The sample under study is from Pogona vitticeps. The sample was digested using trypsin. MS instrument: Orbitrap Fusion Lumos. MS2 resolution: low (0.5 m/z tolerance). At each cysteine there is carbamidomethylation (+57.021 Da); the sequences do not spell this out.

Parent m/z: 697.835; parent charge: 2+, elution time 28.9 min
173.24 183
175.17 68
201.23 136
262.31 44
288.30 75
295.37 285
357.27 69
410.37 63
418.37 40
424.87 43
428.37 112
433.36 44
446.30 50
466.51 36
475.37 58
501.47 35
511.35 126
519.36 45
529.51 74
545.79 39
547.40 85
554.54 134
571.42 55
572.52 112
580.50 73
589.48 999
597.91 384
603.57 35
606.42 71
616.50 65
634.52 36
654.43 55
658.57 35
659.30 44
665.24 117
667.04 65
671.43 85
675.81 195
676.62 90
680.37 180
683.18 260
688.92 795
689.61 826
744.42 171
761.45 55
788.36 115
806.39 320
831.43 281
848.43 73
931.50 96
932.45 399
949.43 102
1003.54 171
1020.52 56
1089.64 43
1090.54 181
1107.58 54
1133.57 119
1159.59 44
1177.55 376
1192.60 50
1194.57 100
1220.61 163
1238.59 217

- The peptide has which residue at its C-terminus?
  R, arginine.

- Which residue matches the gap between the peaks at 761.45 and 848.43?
  The observed gap, 86.98, agrees with the residue mass of serine (S), 87.03.

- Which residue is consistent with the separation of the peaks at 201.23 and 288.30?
  The spacing of 87.07 matches serine (S), whose residue mass is 87.03.

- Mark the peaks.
  175.17 → y1
262.31 → y2
589.48 → y5
761.45 → y7
848.43 → y8
424.87 → y8++
949.43 → y9
475.37 → y9++
1020.52 → y10
1107.58 → y11
554.54 → y11++
1194.57 → y12
597.91 → y12++
654.43 → y13++
201.23 → b2
288.30 → b3
446.30 → b5
547.40 → b6
806.39 → b9
1133.57 → b12
1220.61 → b13
571.42 → y5-H2O
744.42 → y7-NH3
831.43 → y8-NH3
931.50 → y9-H2O
932.45 → y9-NH3
1003.54 → y10-NH3
1089.64 → y11-H2O
1090.54 → y11-NH3
1177.55 → y12-NH3
357.27 → b4-H2O
428.37 → b5-H2O
788.36 → b9-H2O
173.24 → a2
519.36 → a6
606.42 → a7
1192.60 → a13
688.92 → p-H2O++

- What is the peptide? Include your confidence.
  SLSSATSGDGNRSR
Match probability: 0.99
Could also be: none found

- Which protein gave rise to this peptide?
  Protein NDRG2 (NDRG2, A0A6J0UQN3), residues 347 to 360.

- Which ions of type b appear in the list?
  b2, b3, b5, b6, b9, b12 and b13.

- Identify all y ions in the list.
  y1, y2, y5, y7, y8, y9, y10, y11, y12 and y13.